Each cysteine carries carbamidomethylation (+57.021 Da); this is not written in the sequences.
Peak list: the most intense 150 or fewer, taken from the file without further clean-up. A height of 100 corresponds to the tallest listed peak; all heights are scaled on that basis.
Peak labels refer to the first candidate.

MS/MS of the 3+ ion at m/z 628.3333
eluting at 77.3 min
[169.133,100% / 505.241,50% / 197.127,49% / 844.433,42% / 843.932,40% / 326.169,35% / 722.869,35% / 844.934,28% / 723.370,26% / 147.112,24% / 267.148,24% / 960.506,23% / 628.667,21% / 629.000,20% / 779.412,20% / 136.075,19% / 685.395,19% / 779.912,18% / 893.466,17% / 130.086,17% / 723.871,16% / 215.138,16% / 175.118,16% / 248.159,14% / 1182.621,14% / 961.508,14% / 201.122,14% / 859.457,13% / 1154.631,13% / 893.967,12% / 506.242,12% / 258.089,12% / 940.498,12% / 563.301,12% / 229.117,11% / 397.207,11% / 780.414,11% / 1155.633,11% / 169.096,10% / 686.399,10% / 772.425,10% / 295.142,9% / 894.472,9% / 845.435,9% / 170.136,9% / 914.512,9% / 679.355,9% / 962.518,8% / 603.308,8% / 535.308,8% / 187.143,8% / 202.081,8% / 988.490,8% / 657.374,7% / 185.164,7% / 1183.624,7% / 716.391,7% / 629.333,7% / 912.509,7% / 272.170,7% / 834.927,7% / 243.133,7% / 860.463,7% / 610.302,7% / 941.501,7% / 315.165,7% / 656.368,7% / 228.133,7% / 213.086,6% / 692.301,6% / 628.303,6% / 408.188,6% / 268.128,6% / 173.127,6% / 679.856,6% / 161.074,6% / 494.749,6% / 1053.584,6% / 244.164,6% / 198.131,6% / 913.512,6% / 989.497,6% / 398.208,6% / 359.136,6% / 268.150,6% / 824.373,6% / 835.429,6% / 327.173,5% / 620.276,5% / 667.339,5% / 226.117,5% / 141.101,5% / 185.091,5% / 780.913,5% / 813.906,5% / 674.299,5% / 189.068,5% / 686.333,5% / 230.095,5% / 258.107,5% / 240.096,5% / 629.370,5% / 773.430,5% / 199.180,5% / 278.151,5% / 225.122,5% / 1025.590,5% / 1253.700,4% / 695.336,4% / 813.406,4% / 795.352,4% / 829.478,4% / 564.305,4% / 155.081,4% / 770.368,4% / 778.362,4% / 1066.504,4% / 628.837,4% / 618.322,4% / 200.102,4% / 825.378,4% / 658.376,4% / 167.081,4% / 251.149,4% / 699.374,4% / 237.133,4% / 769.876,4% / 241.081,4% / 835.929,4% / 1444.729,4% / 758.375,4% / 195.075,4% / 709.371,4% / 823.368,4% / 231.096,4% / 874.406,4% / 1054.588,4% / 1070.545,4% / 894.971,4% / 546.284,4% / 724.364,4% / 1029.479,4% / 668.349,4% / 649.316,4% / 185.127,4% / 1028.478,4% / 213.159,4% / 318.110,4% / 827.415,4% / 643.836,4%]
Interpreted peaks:
130.086 y1-NH3
147.112 y1
169.133 a2
170.136 a2 iso1
173.127 IS-CO internal
197.127 b2
198.131 b2 iso1
201.122 IS internal
215.138 EI-CO internal
225.122 EI-H2O internal
229.117 VE internal
230.095 PC-CO internal
243.133 EI internal
248.159 y2
258.089 PC internal
326.169 b3
327.173 b3 iso1
359.136 PCT internal
408.188 y3
494.749 y8++
505.241 y4
506.242 y4 iso1
618.322 y5
643.836 y11++
679.355 y12++
679.856 y12++ iso1
722.869 y13++
723.370 y13++ iso1
723.871 y13++ iso2
779.412 y14++
779.912 y14++ iso1
780.414 y14++ iso2
780.913 y14++ iso3
834.927 y15-H2O++
835.429 y15-H2O++ iso1
835.929 y15-H2O++ iso2
843.932 y15++
844.433 y15++ iso1
844.934 y15++ iso2
845.435 y15++ iso3
874.406 y7-NH3
893.466 y16++
893.967 y16++ iso1
894.472 y16++ iso2
894.971 y16++ iso3
988.490 y8
989.497 y8 iso1
1444.729 y13
Peptide call: PVEISAAARPICIPCTK
Probability correct: 99%
Modifications: only the fixed ones; Theoretical neutral mass: 1881.9805 Da; Mass error: -1.3 ppm; Cleavages seen: 12 of 16; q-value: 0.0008; Source protein: C3/C5 convertase (LOC115594248, A0A671VIF6); Residues: 580-596; Protein's organism: Sparus aurata

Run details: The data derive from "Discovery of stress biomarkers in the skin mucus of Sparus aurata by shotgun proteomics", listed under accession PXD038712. The sample analysed here came from Sparus aurata. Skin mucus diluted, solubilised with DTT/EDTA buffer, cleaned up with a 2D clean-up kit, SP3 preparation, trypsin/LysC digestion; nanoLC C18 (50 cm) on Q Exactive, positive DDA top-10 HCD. Experimental condition: material: skin mucus; treatment: hypoxia. The digest was prepared with trypsin. Spectrometer: Q Exactive.